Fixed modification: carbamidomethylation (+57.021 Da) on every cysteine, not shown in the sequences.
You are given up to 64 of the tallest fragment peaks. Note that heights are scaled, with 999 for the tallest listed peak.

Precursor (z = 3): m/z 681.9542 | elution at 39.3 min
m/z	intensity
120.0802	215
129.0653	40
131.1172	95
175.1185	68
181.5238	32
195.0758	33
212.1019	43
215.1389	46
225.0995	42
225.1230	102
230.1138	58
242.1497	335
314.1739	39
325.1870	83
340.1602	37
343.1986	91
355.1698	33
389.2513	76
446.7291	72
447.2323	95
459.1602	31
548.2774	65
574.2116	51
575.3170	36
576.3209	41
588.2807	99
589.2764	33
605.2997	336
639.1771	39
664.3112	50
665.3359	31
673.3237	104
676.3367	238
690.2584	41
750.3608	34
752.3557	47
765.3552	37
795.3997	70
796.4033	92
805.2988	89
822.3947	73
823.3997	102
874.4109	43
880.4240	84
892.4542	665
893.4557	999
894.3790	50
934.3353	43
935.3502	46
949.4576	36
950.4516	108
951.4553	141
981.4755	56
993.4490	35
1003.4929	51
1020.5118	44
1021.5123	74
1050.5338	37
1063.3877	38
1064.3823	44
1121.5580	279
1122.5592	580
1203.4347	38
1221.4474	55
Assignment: SHACSFDEETGFAGGTGTGR, probability 98%
Modified residues: only the fixed ones
Elemental formula: C83H122N26O33S
Calculated mass: 2042.8388 Da
Error: +0.9 ppm
Bond coverage: 11 of 19
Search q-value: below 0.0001
Measured neutral mass: 2042.841 Da
Order not fixed by the main ion series: S1-H2, A3-F6, G15-G19
Peak labels:
mz,ion
120.0802,F immonium
175.1185,y1
225.0995,b2
548.2774,y6
588.2807,y7-NH3
605.2997,y7
676.3367,y8
690.2584,b6
805.2988,b7
823.3997,y9
880.4240,y10
934.3353,b8
981.4755,y11
1063.3877,b9
1064.3823,b9 M+1
1203.4347,b11-H2O
1221.4474,b11

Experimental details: Organism of origin: Toxoplasma gondii ME49. Sample details: strain: ME49; extract: in-gel tryptic digest. The protease used was trypsin. The experiment used Orbitrap Eclipse as its mass spectrometer.